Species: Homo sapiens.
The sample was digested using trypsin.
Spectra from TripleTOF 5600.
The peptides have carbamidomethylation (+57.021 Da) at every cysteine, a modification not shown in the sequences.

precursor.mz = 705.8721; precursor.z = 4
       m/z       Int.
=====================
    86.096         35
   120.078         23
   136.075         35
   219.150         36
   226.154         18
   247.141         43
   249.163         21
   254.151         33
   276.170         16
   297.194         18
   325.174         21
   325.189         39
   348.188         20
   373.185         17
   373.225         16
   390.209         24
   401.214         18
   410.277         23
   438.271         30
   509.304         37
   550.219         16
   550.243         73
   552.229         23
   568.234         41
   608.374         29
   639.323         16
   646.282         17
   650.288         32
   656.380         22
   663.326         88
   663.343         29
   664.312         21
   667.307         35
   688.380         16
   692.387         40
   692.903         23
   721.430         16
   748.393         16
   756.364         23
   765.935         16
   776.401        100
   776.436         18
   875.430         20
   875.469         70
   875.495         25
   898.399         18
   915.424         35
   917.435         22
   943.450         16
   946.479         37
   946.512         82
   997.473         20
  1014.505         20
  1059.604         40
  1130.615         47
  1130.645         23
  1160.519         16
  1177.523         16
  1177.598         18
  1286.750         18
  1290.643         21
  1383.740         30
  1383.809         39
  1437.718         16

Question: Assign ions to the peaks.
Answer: y2 +TR = 276.170, y3 +N = 390.209, y4 +C = 550.243, y5 +L = 663.326, y6 +I = 776.401, y7 +V = 875.469, y8 +A = 946.512, y9 +L = 1059.604, y10 +A = 1130.645, y12 +GV = 1286.750, y13++ +P = 692.387, y14++ +F = 765.935, b2 +VF = 247.141, b3 +T = 348.188, b9 = 915.424, b10 +V = 1014.505, b12 +YI = 1290.643, b13 +F = 1437.718, y3-NH3 = 373.185, b9-NH3 = 898.399, b10-NH3 = 997.473, b11-NH3 = 1160.519, a2 = 219.150, PGV internal = 254.151, PGVA internal = 325.189, PGVAL internal = 438.271, PGVALA internal = 509.304, L/I immonium = 86.096, F immonium = 120.078, Y immonium = 136.075

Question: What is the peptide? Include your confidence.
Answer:
1. VFTPGQGNNVYIFPGVALAVILCNTR, 99%

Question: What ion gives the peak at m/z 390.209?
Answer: The peak at m/z 390.209 comes from y3, that is, the last 3 residues (NTR), charge 1+.